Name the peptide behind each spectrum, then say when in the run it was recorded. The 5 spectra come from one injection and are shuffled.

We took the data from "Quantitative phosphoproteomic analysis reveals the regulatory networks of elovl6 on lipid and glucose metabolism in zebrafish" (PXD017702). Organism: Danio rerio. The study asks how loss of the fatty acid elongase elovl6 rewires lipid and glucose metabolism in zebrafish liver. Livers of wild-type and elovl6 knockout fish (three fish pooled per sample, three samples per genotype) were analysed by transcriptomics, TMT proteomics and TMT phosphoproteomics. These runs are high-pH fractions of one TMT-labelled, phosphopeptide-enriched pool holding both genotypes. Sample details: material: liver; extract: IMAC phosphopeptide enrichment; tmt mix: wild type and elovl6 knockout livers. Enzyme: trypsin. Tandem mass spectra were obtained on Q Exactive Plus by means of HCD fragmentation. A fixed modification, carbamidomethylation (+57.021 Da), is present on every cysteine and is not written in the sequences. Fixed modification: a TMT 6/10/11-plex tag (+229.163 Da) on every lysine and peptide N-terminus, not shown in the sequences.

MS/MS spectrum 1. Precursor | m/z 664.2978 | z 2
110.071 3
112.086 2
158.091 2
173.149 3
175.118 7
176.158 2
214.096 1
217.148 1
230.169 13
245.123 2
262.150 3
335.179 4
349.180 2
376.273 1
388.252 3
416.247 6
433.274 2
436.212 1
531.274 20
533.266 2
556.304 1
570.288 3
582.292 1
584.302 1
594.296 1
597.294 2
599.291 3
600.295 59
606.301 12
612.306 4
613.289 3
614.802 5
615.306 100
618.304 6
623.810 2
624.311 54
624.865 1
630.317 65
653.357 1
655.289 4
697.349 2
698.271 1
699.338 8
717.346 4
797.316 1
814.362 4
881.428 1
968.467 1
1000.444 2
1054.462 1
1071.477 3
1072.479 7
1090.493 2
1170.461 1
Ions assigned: 112.086 is immonium R-NH3, 158.091 is y1-NH3, 175.118 is y1, 230.169 is tag ion, 245.123 is y2-NH3, 262.150 is y2, 349.180 is y3, 388.252 is a1, 416.247 is b1, 436.212 is y4, 531.274 is b2, 533.266 is y5, 600.295 is b3-H3PO4, 612.306 is y6-H2O, 613.289 is y6-NH3, 615.306 is precursor-H3PO4 2+, 630.317 is y6, 655.289 is precursor-H2O 2+, 697.349 is b4-H3PO4, 698.271 is b3, 699.338 is y7-H3PO4, 797.316 is y7, 814.362 is y8-H3PO4, 881.428 is b6-H3PO4, 968.467 is b7-H3PO4
Shortlist:
- WDS(ph)PPSSSR	99%
Elution time: 23.9 minutes

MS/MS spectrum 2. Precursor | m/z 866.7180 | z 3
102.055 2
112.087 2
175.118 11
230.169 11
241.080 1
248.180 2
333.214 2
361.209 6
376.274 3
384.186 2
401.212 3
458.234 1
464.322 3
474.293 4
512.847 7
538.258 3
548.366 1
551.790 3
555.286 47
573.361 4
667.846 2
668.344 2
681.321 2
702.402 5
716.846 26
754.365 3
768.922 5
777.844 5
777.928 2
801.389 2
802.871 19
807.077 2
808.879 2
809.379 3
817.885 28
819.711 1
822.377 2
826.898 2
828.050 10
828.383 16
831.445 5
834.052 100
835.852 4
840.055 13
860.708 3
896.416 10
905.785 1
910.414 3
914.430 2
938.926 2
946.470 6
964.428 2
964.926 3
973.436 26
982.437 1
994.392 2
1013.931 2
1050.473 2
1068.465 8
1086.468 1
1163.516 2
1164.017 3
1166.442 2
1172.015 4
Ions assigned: 102.055 is immonium E, 112.087 is immonium R-NH3, 175.118 is y1, 230.169 is tag ion, 333.214 is a1, 361.209 is b1, 384.186 is y3-NH3, 401.212 is y3, 458.234 is y4, 474.293 is b2, 538.258 is y5-NH3, 551.790 is b7 2+, 555.286 is y5, 573.361 is b3, 681.321 is y7-H3PO4, 702.402 is b4, 716.846 is b10 2+, 777.844 is y15-H3PO4 2+, 802.871 is b12 2+, 809.379 is y8-H3PO4, 831.445 is b5, 834.052 is precursor-H3PO4 3+, 860.708 is precursor-H2O 3+, 896.416 is y9-H3PO4, 910.414 is b14 2+, 938.926 is b15 2+, 946.470 is b6, 973.436 is b16-H3PO4 2+, 994.392 is y9, 1050.473 is b18-H3PO4 2+, 1068.465 is y11-H3PO4, 1163.516 is b20-H3PO4 2+, 1164.017 is b20-H3PO4 2+ M+1, 1166.442 is y11
Shortlist:
- MLVEEDRNTDGDSQGS(ph)PGPER	99%
Elution time: 25.3 minutes

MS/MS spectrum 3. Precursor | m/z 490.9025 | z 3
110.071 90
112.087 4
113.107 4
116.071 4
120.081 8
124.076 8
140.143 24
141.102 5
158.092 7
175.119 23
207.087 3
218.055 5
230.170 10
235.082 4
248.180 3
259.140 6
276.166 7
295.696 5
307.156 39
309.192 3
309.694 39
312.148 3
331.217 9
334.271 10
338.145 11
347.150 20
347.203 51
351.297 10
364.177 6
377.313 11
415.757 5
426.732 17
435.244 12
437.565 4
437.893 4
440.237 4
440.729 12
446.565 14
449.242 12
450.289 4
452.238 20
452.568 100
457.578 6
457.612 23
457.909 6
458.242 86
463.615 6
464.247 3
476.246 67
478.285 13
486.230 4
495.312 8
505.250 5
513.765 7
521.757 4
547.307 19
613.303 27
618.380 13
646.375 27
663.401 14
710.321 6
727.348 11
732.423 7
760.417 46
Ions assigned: 110.071 is immonium H, 112.087 is immonium R-NH3, 120.081 is immonium F, 158.092 is y1-NH3, 175.119 is y1, 230.170 is tag ion, 259.140 is y2-NH3, 276.166 is y2, 307.156 is y5 2+, 331.217 is b1, 338.145 is internal HEA, 347.203 is y3, 364.177 is y6 2+, 449.242 is b6-H3PO4 2+, 450.289 is a2, 458.242 is precursor-H3PO4 3+, 476.246 is y4, 478.285 is b2, 513.765 is b7-H3PO4 2+, 521.757 is y9-H3PO4 2+, 547.307 is b3-H3PO4, 613.303 is y5, 646.375 is b4-H3PO4, 710.321 is y6-NH3, 727.348 is y6, 760.417 is b5-H3PO4
Shortlist:
- TFS(ph)VNHEATR	99%
Elution time: 20.8 minutes

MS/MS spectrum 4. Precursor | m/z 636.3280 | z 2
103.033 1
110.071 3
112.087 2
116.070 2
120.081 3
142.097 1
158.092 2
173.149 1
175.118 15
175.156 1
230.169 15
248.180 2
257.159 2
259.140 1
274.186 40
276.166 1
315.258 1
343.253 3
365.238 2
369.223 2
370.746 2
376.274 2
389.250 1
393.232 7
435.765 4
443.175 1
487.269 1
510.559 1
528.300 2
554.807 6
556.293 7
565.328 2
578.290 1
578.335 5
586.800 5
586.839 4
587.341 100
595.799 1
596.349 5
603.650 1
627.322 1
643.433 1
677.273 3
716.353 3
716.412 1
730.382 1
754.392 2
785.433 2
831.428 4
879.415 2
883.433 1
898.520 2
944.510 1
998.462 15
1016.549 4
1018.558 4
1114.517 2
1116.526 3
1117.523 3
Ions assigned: 112.087 is immonium R-NH3, 158.092 is y1-NH3, 175.118 is y1, 230.169 is tag ion, 257.159 is y2-NH3, 274.186 is y2, 365.238 is a1, 393.232 is b1, 443.175 is internal PTED, 528.300 is a2, 556.293 is b2, 627.322 is precursor-H2O 2+, 716.353 is y6, 754.392 is b4, 879.415 is y7, 883.433 is b5, 998.462 is b6
Shortlist:
- YYPTEDVR	99%
Elution time: 24.6 minutes

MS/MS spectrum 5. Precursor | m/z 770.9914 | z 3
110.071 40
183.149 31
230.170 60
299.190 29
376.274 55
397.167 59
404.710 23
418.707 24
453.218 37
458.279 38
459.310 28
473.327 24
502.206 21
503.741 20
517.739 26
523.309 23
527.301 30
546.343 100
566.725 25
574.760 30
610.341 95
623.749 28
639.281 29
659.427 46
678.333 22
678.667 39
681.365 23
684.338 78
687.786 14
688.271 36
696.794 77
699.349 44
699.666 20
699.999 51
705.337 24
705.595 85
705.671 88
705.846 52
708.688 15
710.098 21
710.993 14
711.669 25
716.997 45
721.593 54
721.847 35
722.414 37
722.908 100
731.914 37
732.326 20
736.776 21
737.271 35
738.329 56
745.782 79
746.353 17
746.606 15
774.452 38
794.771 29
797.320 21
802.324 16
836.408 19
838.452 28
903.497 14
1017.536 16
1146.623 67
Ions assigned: 110.071 is immonium H, 230.170 is tag ion, 376.274 is y1, 418.707 is b6-H3PO4 2+, 458.279 is b2, 459.310 is y2-CH4SO, 502.206 is b7-H3PO4 2+, 523.309 is y2, 527.301 is b3-H3PO4, 546.343 is y3-CH4SO, 566.725 is b8-H3PO4 2+, 610.341 is y3, 623.749 is b9-H3PO4 2+, 659.427 is y4-CH4SO, 688.271 is b10-H3PO4 2+, 699.349 is b5-H3PO4, 738.329 is precursor-H3PO4 3+, 745.782 is b11-H3PO4 2+, 774.452 is y5-CH4SO, 794.771 is b11 2+, 797.320 is b5, 802.324 is b12-H3PO4 2+, 836.408 is b6-H3PO4, 838.452 is y5, 903.497 is y6-CH4SO, 1017.536 is y7-CH4SO
Shortlist:
- LDS(ph)GDHS(ph)ENEDISM(ox)K	99%
Elution time: 27.6 minutes